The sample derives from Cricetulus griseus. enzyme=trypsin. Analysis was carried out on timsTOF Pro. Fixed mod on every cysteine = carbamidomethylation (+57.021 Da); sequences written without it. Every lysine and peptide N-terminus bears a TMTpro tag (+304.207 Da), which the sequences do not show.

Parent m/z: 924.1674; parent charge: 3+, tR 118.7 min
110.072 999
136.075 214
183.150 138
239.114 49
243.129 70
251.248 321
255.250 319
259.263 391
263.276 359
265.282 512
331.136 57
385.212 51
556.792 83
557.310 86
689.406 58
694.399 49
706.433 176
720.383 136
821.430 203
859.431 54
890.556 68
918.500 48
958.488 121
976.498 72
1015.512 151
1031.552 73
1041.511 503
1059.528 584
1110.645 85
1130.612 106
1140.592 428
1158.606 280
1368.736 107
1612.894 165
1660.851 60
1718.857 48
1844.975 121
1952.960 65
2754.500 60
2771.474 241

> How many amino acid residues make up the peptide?
The peptide is 23 residues long.

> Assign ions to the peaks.
- 706.43: y6+
- 890.56: y8+ +AL
- 1110.65: y10+ +GY
- 1612.89: y14+
- 720.38: b5+
- 821.43: b6+ +T
- 958.49: b7+ +H
- 1059.53: b8+ +T
- 1158.61: b9+ +V
- 1368.74: b11+ +PI
- 1660.85: b13+ +YE
- 859.43: b14++ +G
- 976.50: b16++ +YA
- 689.41: y6-NH3+
- 1041.51: b8-H2O+
- 1140.59: b9-H2O+
- 1130.61: a9+
- 918.50: p-NH3+++
- 239.11: internal TH
- 110.07: immonium H
- 136.08: immonium Y

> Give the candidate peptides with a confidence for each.
SGDGVTHTVPIYEGYALPHAILR
Match confidence: 0.99

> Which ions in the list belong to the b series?
b5, b6, b7, b8, b9, b11, b13, b14 and b16.

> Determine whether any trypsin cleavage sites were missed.
No missed cleavages.

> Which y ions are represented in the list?
y6, y8, y10 and y14.